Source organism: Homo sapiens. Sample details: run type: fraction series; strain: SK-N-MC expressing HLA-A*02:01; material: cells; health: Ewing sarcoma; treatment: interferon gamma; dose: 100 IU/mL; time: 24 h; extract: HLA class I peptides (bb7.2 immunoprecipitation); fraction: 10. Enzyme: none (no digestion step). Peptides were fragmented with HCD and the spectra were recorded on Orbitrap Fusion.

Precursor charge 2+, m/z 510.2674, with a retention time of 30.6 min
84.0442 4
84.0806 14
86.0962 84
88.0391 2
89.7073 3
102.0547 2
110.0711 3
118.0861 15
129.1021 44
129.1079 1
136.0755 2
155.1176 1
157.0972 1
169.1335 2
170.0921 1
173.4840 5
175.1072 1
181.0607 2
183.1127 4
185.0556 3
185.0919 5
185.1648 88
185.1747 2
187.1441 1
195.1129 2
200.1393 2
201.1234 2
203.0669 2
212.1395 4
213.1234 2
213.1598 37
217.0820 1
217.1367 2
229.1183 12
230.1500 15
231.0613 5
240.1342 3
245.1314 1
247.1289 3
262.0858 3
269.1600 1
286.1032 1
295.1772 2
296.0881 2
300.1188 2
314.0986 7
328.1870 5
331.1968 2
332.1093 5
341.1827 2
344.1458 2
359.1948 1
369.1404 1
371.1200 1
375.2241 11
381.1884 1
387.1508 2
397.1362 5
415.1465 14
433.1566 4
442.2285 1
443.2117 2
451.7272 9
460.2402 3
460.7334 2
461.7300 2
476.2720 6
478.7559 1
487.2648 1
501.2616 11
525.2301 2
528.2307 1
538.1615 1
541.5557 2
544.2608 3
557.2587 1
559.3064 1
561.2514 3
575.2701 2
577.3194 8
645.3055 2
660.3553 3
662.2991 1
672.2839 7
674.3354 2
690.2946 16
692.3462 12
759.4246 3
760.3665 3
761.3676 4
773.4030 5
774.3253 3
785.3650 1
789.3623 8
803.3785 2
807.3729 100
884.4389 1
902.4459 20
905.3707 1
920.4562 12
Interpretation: VIDDTTKEV - firm
PTMs: none; Calculated mass: 1018.5183 Da; Mass error: +2.0 ppm; Stretches of unproven order: none
Peaks accounted for:
ion	m/z
immonium E-H2O	84.0442
immonium K-NH3	84.0806
immonium L/I	86.0962
immonium D	88.0391
immonium E	102.0547
y1	118.0861
a2	185.1648
DD-CO internal	203.0669
TK-H2O internal	212.1395
b2	213.1598
DT internal	217.0820
y2-H2O	229.1183
TK internal	230.1500
DD internal	231.0613
y2	247.1289
DDT-H2O internal	314.0986
b3	328.1870
TTK internal	331.1968
DDT internal	332.1093
TKE-H2O internal	341.1827
IDD internal	344.1458
TKE internal	359.1948
y3	375.2241
DDTT internal	433.1566
b4	443.2117
b8²⁺	451.7272
TTKE internal	460.2402
y8²⁺	460.7334
y4	476.2720
p-H2O²⁺	501.2616
b5	544.2608
y5-H2O	559.3064
y5	577.3194
b6	645.3055
y6-H2O	674.3354
y6	692.3462
b7	773.4030
y7-H2O	789.3623
y7	807.3729
b8-H2O	884.4389
b8	902.4459
y8	920.4562